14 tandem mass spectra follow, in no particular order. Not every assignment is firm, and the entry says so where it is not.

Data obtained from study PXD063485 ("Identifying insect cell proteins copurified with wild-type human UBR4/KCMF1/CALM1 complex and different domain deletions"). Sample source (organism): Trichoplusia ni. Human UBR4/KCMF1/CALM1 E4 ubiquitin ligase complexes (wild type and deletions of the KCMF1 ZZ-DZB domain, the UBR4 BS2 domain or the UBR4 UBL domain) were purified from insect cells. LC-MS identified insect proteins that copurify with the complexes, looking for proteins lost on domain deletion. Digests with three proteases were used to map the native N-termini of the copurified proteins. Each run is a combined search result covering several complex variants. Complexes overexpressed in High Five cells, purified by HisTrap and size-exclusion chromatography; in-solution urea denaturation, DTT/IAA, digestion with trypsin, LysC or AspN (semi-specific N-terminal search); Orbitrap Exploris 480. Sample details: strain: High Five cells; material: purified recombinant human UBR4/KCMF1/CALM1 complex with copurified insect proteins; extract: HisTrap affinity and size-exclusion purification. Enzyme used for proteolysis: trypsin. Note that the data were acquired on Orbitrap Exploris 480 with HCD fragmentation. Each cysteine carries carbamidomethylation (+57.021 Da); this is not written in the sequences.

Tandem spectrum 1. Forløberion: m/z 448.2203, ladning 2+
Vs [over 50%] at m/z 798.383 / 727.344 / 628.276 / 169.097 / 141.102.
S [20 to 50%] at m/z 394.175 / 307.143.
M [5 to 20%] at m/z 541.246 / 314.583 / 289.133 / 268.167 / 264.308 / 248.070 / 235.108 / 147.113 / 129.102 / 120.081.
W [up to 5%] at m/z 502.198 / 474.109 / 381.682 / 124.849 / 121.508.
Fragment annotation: none made
Matches: no reliable match

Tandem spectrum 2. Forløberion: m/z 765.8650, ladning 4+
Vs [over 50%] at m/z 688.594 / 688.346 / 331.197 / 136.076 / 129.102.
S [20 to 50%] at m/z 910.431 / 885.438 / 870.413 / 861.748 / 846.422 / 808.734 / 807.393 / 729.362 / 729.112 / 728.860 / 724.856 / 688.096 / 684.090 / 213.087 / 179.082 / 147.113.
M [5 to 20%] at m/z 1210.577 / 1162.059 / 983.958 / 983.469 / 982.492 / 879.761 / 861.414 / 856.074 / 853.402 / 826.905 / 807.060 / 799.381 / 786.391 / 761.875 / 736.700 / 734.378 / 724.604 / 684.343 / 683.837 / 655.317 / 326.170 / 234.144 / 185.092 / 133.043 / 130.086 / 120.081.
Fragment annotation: none made
Matches: not identified

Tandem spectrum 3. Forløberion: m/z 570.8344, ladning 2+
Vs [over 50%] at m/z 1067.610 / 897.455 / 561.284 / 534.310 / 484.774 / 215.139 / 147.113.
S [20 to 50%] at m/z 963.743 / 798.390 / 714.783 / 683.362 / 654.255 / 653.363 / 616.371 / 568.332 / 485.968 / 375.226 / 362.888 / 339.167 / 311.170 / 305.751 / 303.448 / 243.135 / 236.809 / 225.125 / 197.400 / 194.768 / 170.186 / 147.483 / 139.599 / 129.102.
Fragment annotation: none made
Matches: none found

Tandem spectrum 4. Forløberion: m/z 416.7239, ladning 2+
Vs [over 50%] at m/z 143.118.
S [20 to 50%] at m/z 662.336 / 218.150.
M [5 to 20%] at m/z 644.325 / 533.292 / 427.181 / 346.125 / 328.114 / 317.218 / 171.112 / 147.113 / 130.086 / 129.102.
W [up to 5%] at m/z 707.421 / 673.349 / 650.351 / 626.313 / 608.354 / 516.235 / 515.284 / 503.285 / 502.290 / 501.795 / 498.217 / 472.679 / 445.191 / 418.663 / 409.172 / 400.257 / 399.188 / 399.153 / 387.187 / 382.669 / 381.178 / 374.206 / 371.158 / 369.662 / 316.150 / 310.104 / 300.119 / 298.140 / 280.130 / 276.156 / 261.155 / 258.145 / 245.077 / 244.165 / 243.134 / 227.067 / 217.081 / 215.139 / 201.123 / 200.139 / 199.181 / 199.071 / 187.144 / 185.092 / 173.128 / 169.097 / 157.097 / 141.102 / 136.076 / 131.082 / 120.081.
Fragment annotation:
147.113 y1 +K
218.150 y2 +A
317.218 y3 +V
533.292 y5 +DT
662.336 y6 +E
171.112 b2 +GL
516.235 b5 +EDT
129.102 y1-H2O
130.086 y1-NH3
200.139 y2-H2O
201.123 y2-NH3
400.257 y4-H2O
515.284 y5-H2O
258.145 y5-H2O²⁺
644.325 y6-H2O
498.217 b5-H2O
143.118 a2
199.071 internal-DT-H2O
215.139 internal-LE-CO
217.081 internal-DT
227.067 internal-ED-H2O
243.134 internal-LE
245.077 internal-ED
298.140 internal-DTV-H2O
316.150 internal-DTV
328.114 internal-EDT-H2O
346.125 internal-EDT
387.187 internal-DTVA
445.191 internal-EDTV
Matches:
1) GLEDTVAK (confidence 0.80)

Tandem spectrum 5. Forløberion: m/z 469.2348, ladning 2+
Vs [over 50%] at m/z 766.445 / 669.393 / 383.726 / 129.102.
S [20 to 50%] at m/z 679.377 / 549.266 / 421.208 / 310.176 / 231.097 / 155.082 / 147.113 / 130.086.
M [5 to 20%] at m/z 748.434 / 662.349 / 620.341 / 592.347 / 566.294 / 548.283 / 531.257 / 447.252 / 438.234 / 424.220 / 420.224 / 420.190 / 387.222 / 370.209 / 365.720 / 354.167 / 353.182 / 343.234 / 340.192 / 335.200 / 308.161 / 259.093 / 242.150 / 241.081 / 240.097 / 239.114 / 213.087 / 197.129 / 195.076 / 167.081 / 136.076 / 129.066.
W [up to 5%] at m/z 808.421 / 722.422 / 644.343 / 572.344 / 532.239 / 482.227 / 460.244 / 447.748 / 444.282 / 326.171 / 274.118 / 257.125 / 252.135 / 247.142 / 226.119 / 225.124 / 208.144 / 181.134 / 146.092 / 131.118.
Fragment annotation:
147.113 y1 +K
310.176 y2 +Y
438.234 y3 +Q
566.294 y4 +Q
679.377 y5 +L
340.192 y5²⁺
808.421 y6 +E
259.093 b2 +EE
129.102 y1-H2O
130.086 y1-NH3
420.224 y3-H2O
421.208 y3-NH3
548.283 y4-H2O
549.266 y4-NH3
662.349 y5-NH3
241.081 b2-H2O
354.167 b3-H2O
482.227 b4-H2O
231.097 a2
370.209 internal-LQQ
420.190 internal-QQY
136.076 immonium Y
Matches:
1) EELQQYK (confidence 0.99)
Precursor mass error: -0.2 ppm | Explained intensity: 47% | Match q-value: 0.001

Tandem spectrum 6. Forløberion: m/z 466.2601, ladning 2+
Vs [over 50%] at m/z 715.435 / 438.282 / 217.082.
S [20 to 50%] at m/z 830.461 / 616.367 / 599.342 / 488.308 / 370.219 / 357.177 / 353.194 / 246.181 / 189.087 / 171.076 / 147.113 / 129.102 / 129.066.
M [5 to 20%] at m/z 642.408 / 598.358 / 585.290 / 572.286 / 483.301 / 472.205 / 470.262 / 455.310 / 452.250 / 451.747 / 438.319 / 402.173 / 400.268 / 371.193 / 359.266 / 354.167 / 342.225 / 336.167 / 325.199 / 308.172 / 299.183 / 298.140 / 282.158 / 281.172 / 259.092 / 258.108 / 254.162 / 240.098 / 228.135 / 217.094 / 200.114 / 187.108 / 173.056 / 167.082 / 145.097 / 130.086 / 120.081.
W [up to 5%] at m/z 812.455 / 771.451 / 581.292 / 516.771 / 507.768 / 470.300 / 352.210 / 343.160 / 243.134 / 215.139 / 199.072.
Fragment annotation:
147.113 y1 +K
246.181 y2 +V
359.266 y3 +I
488.308 y4 +E
616.367 y5 +Q
715.435 y6 +V
830.461 y7 +D
217.082 b2 +TD
129.102 y1-H2O
130.086 y1-NH3
470.300 y4-H2O
598.358 y5-H2O
599.342 y5-NH3
812.455 y7-H2O
199.072 b2-H2O
298.140 b3-H2O
189.087 a2
215.139 internal-EI-CO
228.135 internal-VQ
240.098 internal-QE-H2O
243.134 internal-EI
258.108 internal-QE
343.160 internal-DVQ
357.177 internal-VQE
371.193 internal-QEI
470.262 internal-VQEI
472.205 internal-DVQE
Matches:
1) TDVQEIVK (confidence 0.99)
Precursor mass error: +3.7 ppm | Explained intensity: 54% | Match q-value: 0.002

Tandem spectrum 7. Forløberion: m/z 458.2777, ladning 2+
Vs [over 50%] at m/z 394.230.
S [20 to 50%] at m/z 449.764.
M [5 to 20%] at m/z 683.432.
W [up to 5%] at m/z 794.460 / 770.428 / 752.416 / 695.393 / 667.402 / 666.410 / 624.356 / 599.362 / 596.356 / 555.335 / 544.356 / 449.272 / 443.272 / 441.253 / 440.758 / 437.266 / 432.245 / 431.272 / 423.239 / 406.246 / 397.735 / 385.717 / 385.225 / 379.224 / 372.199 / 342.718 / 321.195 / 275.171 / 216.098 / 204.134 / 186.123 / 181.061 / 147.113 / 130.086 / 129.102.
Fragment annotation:
147.113 y1 +K
204.134 y2 +G
275.171 y3 +A
431.272 y4 +R
544.356 y5 +L
216.098 b2 +SQ
372.199 b3 +R
321.195 b5²⁺ +LR
385.225 b7²⁺ +AG
129.102 y1-H2O
130.086 y1-NH3
186.123 y2-H2O
683.432 y6-NH3
406.246 y7-NH3²⁺
624.356 b5-NH3
695.393 b6-NH3
752.416 b7-NH3
449.272 p-H2O²⁺
449.764 p-NH3²⁺
Matches:
1) SQRLRAGK (confidence 0.95)
Precursor mass error: -0.2 ppm | Explained intensity: 38% | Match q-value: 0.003

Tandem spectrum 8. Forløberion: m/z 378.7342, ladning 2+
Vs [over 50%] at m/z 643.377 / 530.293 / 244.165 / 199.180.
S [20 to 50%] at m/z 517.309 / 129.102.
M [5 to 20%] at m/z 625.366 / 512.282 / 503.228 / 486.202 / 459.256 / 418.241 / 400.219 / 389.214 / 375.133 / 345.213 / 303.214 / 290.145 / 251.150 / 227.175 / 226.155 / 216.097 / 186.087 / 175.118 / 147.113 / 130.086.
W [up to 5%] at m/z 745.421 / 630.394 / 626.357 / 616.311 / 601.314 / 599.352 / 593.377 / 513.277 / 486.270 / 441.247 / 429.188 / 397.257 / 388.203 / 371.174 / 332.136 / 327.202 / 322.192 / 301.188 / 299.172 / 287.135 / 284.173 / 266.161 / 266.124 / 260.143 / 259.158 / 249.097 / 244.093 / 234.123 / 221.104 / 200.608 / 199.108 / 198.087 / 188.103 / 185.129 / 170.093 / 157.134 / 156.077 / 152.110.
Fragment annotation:
147.113 y1 +K
244.165 y2 +P
345.213 y3 +T
459.256 y4 +N
530.293 y5 +A
643.377 y6 +L
322.192 y6²⁺
227.175 b2 +IL
129.102 y1-H2O
130.086 y1-NH3
226.155 y2-H2O
327.202 y3-H2O
441.247 y4-H2O
512.282 y5-H2O
625.366 y6-H2O
626.357 y6-NH3
199.180 a2
157.134 internal-LA-CO
185.129 internal-LA
186.087 internal-AN
188.103 internal-NT-CO
198.087 internal-NT-H2O
199.108 internal-TP
216.097 internal-NT
287.135 internal-ANT
299.172 internal-LAN
400.219 internal-LANT
Matches:
1) ILANTPK (confidence 0.95)
Precursor mass error: -0.4 ppm | Explained intensity: 73% | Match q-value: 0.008

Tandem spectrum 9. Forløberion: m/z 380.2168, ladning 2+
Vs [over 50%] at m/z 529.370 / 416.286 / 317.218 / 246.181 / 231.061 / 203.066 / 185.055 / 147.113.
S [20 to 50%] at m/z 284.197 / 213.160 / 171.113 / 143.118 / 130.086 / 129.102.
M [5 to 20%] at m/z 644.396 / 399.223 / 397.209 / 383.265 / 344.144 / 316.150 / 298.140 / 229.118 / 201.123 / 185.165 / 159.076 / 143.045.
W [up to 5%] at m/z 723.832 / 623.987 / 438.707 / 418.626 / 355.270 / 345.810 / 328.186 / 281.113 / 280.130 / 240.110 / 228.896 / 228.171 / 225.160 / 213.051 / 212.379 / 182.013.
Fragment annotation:
147.113 y1 +K
246.181 y2 +V
317.218 y3 +A
416.286 y4 +V
529.370 y5 +L
644.396 y6 +D
231.061 b2 +DD
344.144 b3 +L
129.102 y1-H2O
130.086 y1-NH3
228.171 y2-H2O
213.051 b2-H2O
203.066 a2
316.150 a3
143.118 internal-VA-CO
171.113 internal-VA
185.165 internal-LV-CO
201.123 internal-DL-CO
213.160 internal-LV
229.118 internal-DL
284.197 internal-LVA
328.186 internal-DLV
383.265 internal-LVAV
399.223 internal-DLVA
Matches:
1) DDLVAVK (confidence 0.98)
Precursor mass error: +2.1 ppm | Explained intensity: 80% | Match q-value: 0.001

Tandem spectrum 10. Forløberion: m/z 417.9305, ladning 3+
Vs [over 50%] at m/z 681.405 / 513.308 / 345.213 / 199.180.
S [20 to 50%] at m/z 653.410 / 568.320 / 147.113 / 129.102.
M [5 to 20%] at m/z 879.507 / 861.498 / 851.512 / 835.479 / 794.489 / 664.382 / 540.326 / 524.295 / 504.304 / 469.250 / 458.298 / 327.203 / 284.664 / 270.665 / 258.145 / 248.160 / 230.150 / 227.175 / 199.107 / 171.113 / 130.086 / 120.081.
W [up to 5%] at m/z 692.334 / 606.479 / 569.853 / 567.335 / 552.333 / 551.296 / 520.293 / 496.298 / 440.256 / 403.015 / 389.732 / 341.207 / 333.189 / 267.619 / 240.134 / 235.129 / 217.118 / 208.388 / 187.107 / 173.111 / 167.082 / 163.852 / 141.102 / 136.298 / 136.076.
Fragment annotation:
147.113 y1 +K
248.160 y2 +T
345.213 y3 +P
173.111 y3²⁺
458.298 y4 +I
513.308 y9²⁺
569.853 y10²⁺ +I
227.175 b2 +LI
794.489 b7
129.102 y1-H2O
130.086 y1-NH3
230.150 y2-H2O
327.203 y3-H2O
504.304 y9-H2O²⁺
199.180 a2
171.113 internal-PT-CO
199.107 internal-PT
469.250 internal-PRNT
568.320 internal-PRNTV
681.405 internal-PRNTVI
Matches:
1) LIPRNTVIPTK (confidence 0.90)
Precursor mass error: -1.1 ppm | Explained intensity: 76% | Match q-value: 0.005

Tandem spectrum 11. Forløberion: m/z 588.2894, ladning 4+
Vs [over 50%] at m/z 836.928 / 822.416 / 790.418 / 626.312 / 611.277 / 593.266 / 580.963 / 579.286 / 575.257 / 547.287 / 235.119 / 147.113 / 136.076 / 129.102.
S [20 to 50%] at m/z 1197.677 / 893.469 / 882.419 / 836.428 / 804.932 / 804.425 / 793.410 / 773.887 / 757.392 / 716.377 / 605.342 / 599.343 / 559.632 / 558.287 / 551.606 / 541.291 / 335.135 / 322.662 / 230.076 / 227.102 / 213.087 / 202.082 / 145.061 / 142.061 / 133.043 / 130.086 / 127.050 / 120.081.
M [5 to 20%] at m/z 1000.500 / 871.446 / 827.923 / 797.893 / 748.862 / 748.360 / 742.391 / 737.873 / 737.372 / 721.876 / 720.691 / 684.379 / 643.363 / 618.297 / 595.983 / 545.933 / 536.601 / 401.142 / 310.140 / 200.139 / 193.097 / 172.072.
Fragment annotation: none made
Matches: no peptide assigned

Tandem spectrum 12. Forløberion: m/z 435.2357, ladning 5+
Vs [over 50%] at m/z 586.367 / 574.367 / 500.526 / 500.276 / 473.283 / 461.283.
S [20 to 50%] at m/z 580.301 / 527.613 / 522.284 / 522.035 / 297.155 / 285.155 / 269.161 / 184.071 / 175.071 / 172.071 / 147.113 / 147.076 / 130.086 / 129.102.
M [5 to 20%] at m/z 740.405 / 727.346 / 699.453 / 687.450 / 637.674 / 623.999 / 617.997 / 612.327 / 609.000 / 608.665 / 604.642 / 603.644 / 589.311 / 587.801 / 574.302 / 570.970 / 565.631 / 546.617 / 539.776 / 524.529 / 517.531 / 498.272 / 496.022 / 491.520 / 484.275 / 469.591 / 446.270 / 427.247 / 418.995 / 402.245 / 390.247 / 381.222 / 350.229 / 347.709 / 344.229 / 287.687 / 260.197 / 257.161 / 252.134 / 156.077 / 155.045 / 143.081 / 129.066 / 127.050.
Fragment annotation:
147.113 y1 +K
260.197 y2 +L
539.776 y10²⁺
589.311 y11²⁺ +V
175.071 b2 +SS
498.272 b10²⁺
527.613 b15³⁺
604.642 b18³⁺ +SSG
129.102 y1-H2O
130.086 y1-NH3
580.301 y11-H2O²⁺
147.076 a2
Matches:
1) SSPRGARSPVVSRQDSSGTLK (confidence 0.85)
Precursor mass error: +0.7 ppm | Explained intensity: 20% | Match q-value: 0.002

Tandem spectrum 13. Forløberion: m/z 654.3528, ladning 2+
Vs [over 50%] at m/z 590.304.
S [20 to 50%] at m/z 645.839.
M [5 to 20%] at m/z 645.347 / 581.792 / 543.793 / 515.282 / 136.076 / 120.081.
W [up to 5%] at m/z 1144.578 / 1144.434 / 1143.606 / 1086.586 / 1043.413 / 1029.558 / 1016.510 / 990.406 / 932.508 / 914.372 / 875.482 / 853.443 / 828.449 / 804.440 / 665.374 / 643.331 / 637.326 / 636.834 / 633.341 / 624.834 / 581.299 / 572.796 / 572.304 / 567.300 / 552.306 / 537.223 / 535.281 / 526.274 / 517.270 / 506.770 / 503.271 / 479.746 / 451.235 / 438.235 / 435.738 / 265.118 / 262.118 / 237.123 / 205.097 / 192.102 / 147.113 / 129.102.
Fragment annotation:
147.113 y1 +K
438.235 y3 +YQ
665.374 y5 +AR
552.306 y10²⁺
205.097 b2 +FG
262.118 b3 +G
643.331 b7
435.738 b9²⁺ +AR
517.270 b10²⁺ +Y
581.299 b11²⁺ +Q
129.102 y1-H2O
804.440 y6-NH3
875.482 y7-NH3
932.508 y8-NH3
1029.558 y9-NH3
515.282 y9-NH3²⁺
1086.586 y10-NH3
543.793 y10-NH3²⁺
1143.606 y11-NH3
853.443 b9-NH3
1016.510 b10-NH3
645.347 p-H2O²⁺
645.839 p-NH3²⁺
120.081 immonium F
136.076 immonium Y
Matches:
1) FGGPGARARYQK (confidence 0.90)
Precursor mass error: +1.2 ppm | Explained intensity: 42% | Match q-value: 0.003

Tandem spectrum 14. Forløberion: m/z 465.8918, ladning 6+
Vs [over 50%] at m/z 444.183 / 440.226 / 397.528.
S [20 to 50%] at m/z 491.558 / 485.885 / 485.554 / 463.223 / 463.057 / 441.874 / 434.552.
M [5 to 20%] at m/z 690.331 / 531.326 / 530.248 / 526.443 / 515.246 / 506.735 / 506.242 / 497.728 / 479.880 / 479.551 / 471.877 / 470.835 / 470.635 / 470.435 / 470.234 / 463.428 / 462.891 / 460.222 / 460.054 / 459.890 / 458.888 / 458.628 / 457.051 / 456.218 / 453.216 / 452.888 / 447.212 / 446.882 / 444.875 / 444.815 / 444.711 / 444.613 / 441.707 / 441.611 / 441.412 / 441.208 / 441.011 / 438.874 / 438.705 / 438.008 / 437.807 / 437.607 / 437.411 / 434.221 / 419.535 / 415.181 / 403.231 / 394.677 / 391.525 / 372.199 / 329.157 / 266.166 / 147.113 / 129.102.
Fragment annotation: none made
Matches: unidentified